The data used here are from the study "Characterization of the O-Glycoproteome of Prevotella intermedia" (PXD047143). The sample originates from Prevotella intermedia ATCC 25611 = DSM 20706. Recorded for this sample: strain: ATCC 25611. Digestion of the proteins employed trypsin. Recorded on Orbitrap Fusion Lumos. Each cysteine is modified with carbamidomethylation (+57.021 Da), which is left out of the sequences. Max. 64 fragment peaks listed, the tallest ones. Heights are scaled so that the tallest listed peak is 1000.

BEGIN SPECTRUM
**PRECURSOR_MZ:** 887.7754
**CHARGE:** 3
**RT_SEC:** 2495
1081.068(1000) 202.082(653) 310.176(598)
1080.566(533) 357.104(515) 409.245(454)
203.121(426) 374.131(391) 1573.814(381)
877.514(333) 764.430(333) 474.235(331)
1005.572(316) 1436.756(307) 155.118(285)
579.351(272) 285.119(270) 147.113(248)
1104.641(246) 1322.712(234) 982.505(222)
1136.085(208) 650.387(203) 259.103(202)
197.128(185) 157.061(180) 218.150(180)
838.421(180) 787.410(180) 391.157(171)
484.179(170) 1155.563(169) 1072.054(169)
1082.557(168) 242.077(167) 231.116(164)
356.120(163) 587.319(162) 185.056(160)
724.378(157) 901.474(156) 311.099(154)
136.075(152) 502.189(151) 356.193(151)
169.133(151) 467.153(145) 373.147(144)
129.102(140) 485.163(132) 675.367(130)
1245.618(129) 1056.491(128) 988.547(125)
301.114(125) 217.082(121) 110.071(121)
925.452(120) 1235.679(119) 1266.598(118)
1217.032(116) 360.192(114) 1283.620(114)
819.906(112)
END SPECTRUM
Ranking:
#1 SNGDQPVYNIHNSMVQLNAGIVYK	very strong
Chemical formula: C116H181N33O37S | Precursor mass error: +1.0 ppm | Bond coverage: 18 of 23 | Residues the ladder does not order: S1-N2, P6-V7, Y8-I10, G20-I21
Ion assignments: immonium H at 110.071 | y1-H2O at 129.102 | immonium Y at 136.075 | y1 at 147.113 | int. PV-CO at 169.133 | b2-NH3 at 185.056 | int. PV at 197.128 | b2 at 202.082 | int. MV-CO at 203.121 | int. MV at 231.116 | b3-NH3 at 242.077 | b3 at 259.103 | int. GDQ at 301.114 | y2 at 310.176 | b4-H2O at 356.120 | int. QLN at 356.193 | b4-NH3 at 357.104 | int. PVY at 360.192 | b4 at 374.131 | y3 at 409.245 | int. PVYN at 474.235 | b5-H2O at 484.179 | b5-NH3 at 485.163 | b5 at 502.189 | y5 at 579.351 | int. PVYNI at 587.319 | y6 at 650.387 | int. PVYNIH at 724.378 | y7 at 764.430 | y14^2 at 787.410 | y8 at 877.514 | y17^2 at 982.505 | y9-NH3 at 988.547 | y9 at 1005.572 | y19-NH3^2 at 1072.054 | y19^2 at 1080.566 | y19^2 M+1 at 1081.068 | y10 at 1104.641 | y20-NH3^2 at 1136.085 | y11 at 1235.679 | y12 at 1322.712 | y13 at 1436.756 | y14 at 1573.814